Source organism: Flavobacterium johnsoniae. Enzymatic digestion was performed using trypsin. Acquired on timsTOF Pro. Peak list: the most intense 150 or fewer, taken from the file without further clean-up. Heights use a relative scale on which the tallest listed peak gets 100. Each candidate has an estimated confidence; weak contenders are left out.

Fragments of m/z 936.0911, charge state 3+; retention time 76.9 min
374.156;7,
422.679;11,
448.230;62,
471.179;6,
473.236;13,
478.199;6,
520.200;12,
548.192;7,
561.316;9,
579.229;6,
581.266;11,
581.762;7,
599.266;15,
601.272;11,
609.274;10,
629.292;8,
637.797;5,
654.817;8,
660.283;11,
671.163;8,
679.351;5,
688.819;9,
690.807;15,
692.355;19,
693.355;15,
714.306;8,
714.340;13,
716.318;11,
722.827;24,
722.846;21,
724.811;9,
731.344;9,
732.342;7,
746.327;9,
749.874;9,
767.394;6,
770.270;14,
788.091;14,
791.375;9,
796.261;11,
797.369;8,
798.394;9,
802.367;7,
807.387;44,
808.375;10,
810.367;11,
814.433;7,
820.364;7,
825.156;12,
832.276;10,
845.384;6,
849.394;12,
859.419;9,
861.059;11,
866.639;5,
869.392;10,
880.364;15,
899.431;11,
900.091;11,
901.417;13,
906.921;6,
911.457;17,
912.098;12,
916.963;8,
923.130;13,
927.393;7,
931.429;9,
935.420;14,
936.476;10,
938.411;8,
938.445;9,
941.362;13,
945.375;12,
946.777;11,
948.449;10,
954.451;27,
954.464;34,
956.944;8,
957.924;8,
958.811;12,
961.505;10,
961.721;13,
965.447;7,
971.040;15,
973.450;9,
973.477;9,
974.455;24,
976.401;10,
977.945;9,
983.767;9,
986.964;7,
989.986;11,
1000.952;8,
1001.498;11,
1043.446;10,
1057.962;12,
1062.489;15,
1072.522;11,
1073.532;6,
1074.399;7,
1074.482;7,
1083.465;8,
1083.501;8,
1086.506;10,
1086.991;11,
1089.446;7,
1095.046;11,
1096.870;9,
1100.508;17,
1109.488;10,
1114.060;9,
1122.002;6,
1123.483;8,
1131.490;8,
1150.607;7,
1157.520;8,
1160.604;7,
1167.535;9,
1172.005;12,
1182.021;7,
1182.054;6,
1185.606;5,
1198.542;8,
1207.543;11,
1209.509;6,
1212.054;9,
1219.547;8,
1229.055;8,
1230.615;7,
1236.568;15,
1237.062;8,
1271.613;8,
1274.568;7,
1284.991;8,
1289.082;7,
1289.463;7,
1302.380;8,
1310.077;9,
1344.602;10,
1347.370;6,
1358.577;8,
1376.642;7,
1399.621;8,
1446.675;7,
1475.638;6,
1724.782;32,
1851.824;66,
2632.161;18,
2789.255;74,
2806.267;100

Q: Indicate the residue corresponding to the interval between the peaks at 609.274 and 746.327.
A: The spacing comes out at 137.053. That corresponds to histidine (H), residue mass 137.059.

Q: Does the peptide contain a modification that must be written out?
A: Yes, the peptide bears carbamidomethylation on C22.

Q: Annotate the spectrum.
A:
448.230: y3
561.316: y4
599.266: y9++
609.274: b5
629.292: b11-NH3++
637.797: b11++
692.355: y5
693.355: y5 isotope
716.318: y11++
722.827: b13-H2O++
746.327: b6
807.387: y6
954.451: y7
965.447: y16-NH3++
973.450: b8
1057.962: b18++
1072.522: b9
1073.532: b9 isotope
1083.501: y8
1123.483: b19++
1198.542: y20-NH3++
1236.568: b21++
1237.062: b21++ isotope
1274.568: b11
1344.602: y10
1358.577: b12-NH3
2632.161: b22
2806.267: precursor

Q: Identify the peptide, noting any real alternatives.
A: MVYSQHNLVSDTSFNEFDMILC(cam)R, probability 0.99

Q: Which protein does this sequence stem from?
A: MCP methyltransferase, CheR-type (SAMN05444388_104232, A0A1M5MN66), residues 189 to 211 (not unique: other genes encoding it, 1).